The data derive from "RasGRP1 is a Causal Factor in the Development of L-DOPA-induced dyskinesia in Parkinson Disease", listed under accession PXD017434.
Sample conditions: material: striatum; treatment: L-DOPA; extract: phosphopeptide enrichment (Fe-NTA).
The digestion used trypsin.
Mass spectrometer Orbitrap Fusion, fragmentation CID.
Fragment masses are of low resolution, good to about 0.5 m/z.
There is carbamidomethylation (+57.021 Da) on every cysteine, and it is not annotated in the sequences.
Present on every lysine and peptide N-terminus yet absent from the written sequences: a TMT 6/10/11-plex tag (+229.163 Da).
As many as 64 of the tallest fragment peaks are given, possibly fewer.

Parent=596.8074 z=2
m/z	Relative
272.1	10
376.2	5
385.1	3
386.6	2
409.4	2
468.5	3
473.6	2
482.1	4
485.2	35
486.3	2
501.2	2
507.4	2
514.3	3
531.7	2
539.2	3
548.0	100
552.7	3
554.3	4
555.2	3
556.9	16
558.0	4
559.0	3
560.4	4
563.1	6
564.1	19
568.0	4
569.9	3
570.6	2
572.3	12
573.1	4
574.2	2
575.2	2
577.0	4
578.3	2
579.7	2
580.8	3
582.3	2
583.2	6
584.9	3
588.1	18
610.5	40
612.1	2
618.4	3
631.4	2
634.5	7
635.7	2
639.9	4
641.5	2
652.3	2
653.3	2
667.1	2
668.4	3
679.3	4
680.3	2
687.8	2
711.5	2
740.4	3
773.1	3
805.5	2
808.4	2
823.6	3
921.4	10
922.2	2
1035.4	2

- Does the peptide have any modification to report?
  Modified: yes (phosphorylation on S2).

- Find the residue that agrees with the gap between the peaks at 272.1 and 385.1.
  The peaks are 113.0 apart, matching leucine or isoleucine (L/I) with residue mass 113.1.

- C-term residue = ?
  That is arginine (R).

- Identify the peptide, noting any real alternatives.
  1. WS[Phospho]PQIPR, 95%

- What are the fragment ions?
  y2 = 272.1 | y3 = 385.1 | b2-98 = 485.2 | b2-98 iso1 = 486.3 | precursor-98(2+) = 548.0 | b3-98 = 582.3 | b2 = 583.2 | precursor-18(2+) = 588.1 | y5 = 610.5 | y6-98 = 679.3 | b4 = 808.4 | b5-98 = 823.6 | b5 = 921.4 | b5 iso1 = 922.2

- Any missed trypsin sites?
  The peptide contains none.